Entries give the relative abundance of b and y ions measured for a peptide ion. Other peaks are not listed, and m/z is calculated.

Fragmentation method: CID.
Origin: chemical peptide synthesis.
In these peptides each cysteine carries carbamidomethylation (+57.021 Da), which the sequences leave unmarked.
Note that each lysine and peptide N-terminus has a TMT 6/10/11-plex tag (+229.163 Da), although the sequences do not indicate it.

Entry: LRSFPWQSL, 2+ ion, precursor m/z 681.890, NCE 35
219.134   0.02 [y2]; 343.254   0.02 [b1]; 347.193   0.01 [y3]; 367.232   0.01 [b4^2]; 415.758   0.04 [b5^2]; 499.355   0.06 [b2]; 508.798   0.13 [b6^2]; 572.827   1.00 [b7^2];
586.387   0.03 [b3]; 616.343   0.49 [b8^2]; 630.325   0.12 [y5]; 733.456   0.19 [b4]; 777.393   0.05 [y6]; 830.509   0.03 [b5]; 1016.588   0.19 [b6]; 1020.526   0.04 [y8];
1144.646   0.10 [b7]

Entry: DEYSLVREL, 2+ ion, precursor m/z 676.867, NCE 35
345.197   0.56 [b1]; 417.246   0.11 [y3]; 474.240   0.56 [b2]; 516.314   0.14 [y4]; 546.798   1.00 [b7^2]; 611.319   0.55 [b8^2]; 629.398   0.12 [y5]; 637.303   0.24 [b3];
716.430   0.23 [y6]; 724.335   0.44 [b4]; 837.419   0.98 [b5]; 879.493   0.71 [y7]; 936.488   0.68 [b6]; 1008.536   0.70 [y8]

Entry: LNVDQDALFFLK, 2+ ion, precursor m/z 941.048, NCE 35
343.254   0.10 [b1]; 376.276   0.29 [y1]; 457.297   0.21 [b2]; 489.360   0.22 [y2]; 556.366   0.14 [b3]; 636.428   0.36 [y3]; 671.393   1.00 [b4]; 783.497   0.35 [y4];
799.451   0.12 [b5]; 896.581   0.15 [y5]; 914.478   0.87 [b6]; 967.618   0.85 [y6]; 985.515   0.20 [b7]; 1082.645   0.14 [y7]; 1098.599   0.32 [b8]; 1210.703   0.64 [y8];
1245.668   0.30 [b9]; 1325.730   0.27 [y9]; 1392.736   0.23 [b10]; 1424.799   0.09 [y10]; 1505.820   0.26 [b11]; 1538.842   0.22 [y11]

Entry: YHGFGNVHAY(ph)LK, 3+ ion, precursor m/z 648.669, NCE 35
294.161   0.01 [b3^2]; 366.698   0.01 [y3^2]; 367.695   0.02 [b4^2]; 376.276   0.31 [y1]; 393.234   0.07 [b1]; 396.206   0.05 [b5^2]; 402.217   0.08 [y4^2]; 453.227   0.34 [b6^2];
470.746   1.00 [y5^2]; 489.360   0.36 [y2]; 502.761   0.22 [b7^2]; 520.281   0.12 [y6^2]; 530.292   0.09 [b2]; 571.291   0.77 [b8^2]; 577.302   0.05 [y7^2]; 587.314   0.05 [b3];
605.813   0.09 [y8^2]; 606.809   0.21 [b9^2]; 679.347   0.04 [y9^2]; 707.858   0.13 [y10^2]; 728.324   0.33 [b10^2]; 732.389   0.40 [y3]; 734.382   0.12 [b4]; 776.387   0.17 [y11^2];
784.866   0.03 [b11^2]; 791.404   0.03 [b5]; 803.427   0.71 [y4]; 905.447   0.12 [b6]; 940.485   0.13 [y5]; 1004.515   0.37 [b7]; 1141.574   0.05 [b8]